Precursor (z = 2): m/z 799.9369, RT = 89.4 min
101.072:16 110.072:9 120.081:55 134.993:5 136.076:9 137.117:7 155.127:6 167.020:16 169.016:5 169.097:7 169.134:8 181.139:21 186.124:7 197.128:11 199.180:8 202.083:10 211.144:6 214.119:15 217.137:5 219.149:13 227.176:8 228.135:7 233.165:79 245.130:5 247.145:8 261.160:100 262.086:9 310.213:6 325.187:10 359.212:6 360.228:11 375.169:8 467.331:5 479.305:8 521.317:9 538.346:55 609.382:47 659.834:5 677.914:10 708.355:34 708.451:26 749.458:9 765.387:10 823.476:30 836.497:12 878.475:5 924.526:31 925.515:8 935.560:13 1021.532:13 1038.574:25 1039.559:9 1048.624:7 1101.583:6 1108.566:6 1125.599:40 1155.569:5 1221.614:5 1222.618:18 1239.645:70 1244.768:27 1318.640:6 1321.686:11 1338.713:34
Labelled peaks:
181.14: y1
538.35: y4
609.38: y5
708.45: y6
823.48: y7
924.53: y8
1038.57: y9
1125.60: y10
1239.65: y11
1338.71: y12
261.16: b2
360.23: b3
521.32: y4-NH3
1108.57: y10-NH3
1222.62: y11-NH3
1321.69: y12-NH3
233.17: a2
169.10: internal AP
186.12: internal VN-CO
202.08: internal NS
214.12: internal VN
219.15: internal FV-CO
245.13: internal PF
247.15: internal FV
120.08: imm(F)
Shortlist:
1. IFVNSNTDVAPFLR[Label:13C(6)] 99%
Explained intensity: 67%
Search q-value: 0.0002
Protein's organism: Homo sapiens

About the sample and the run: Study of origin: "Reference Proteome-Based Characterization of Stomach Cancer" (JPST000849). Sample origin: Homo sapiens. The sample: strain: SNU-1; material: cells; health: stomach cancer; fraction: fraction 7. The protease here was trypsin. Instrument: Q Exactive, HCD.